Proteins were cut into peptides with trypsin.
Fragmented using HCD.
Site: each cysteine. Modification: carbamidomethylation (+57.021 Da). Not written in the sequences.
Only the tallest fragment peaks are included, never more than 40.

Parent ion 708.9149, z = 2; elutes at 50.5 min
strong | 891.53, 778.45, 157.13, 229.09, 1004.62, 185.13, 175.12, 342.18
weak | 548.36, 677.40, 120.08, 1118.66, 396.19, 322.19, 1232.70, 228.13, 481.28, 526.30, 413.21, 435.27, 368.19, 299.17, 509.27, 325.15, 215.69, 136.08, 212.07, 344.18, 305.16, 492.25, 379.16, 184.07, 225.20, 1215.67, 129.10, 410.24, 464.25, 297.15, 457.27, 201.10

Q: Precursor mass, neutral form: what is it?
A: It is 1415.815 Da, since (m/z − 1.00728) × 2 gives that value.

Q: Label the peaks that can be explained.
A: y7 (891.53) | y6 (778.45) | a2 (157.13) | int. NN (229.09) | y8 (1004.62) | b2 (185.13) | y1 (175.12) | int. LNN (342.18) | y4 (548.36) | y5 (677.40) | imm(F) (120.08) | y9 (1118.66) | b4-NH3 (396.19) | y2 (322.19) | y10 (1232.70) | int. LN (228.13) | b5 (526.30) | b4 (413.21) | y3 (435.27) | b3 (299.17) | b5-NH3 (509.27) | int. LTE (344.18) | y2-NH3 (305.16) | y10-NH3 (1215.67) | int. LLTE (457.27) | int. NN-CO (201.10)

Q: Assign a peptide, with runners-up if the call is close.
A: ALNNLLTELLFR 99%

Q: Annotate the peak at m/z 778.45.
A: m/z 778.45 is identified as y6, representing the last 6 residues (TELLFR), charge 1+.